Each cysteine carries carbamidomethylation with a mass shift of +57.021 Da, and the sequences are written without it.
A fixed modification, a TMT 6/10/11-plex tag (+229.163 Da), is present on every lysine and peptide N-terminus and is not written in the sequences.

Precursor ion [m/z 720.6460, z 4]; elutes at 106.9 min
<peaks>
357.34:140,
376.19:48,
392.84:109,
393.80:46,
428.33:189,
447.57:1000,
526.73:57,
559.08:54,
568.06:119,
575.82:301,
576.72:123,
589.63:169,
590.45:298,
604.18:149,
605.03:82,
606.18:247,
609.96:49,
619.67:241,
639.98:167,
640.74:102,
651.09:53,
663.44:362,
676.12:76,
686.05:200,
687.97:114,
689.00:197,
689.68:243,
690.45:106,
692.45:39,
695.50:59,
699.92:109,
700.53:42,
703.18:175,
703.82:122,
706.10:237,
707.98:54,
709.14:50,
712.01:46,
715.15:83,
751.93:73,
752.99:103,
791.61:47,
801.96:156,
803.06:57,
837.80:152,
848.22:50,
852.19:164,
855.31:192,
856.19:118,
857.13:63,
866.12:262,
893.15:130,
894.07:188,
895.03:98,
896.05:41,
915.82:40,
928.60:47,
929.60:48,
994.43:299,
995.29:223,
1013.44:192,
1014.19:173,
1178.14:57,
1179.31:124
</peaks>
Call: AVQGGAAAPVVGAVQPVPGMPPMPQAPR
Reliability: 60%
Runners-up: anything else 40%
Explained peaks:
447.57,y8²⁺
575.82,b11²⁺
687.97,y13²⁺
689.68,b14²⁺
695.50,b6-H2O
751.93,y14²⁺
855.31,b8
856.19,b8+i
928.60,b19²⁺
994.43,b20²⁺
1013.44,y20²⁺

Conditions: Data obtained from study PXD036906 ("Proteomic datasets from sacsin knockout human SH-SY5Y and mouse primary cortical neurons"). Origin (species): Mus musculus. Protein cleavage by trypsin. Spectra were acquired by CID fragmentation. Low-resolution MS/MS; allow 0.5 m/z on fragment masses.